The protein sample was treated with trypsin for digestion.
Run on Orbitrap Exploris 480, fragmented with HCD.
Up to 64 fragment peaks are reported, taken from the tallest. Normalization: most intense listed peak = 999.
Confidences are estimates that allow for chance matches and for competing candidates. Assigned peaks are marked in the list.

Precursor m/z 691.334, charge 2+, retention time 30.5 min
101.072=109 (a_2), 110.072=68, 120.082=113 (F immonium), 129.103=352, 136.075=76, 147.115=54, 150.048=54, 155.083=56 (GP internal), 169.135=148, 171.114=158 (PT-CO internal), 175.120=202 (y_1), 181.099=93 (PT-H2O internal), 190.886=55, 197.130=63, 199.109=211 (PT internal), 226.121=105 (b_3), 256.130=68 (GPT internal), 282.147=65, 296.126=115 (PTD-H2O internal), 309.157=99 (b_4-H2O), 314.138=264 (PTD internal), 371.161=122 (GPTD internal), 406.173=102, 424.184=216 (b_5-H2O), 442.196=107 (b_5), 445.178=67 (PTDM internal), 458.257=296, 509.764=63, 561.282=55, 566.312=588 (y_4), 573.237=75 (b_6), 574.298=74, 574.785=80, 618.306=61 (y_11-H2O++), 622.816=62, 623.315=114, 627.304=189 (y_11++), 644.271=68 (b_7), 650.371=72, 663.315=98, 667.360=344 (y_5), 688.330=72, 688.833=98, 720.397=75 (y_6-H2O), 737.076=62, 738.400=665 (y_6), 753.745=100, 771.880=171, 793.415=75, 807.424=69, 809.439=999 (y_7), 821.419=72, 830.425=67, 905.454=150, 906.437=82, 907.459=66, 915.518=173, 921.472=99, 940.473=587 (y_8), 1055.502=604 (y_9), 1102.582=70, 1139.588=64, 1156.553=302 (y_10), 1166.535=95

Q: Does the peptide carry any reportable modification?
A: Nope.

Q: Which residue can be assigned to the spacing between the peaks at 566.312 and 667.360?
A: The two peaks differ by 101.048; this matches threonine (T), residue mass 101.048.

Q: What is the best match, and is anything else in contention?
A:
1. AGPTDMAATPFFR 0.99

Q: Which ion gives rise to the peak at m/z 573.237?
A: That's b_6 at m/z 573.237, in other words the first 6 residues (AGPTDM), charge 1+.

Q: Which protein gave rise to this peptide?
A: Glycosyltransferase RgtA/B/C/D-like domain-containing protein (C3Y92_00380, A0A4P6HX16, Solidesulfovibrio carbinolicus), residues 484 to 496.

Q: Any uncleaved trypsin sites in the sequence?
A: The peptide contains none.

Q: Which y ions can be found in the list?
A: y1, y4, y5, y6, y7, y8, y9, y10 and y11.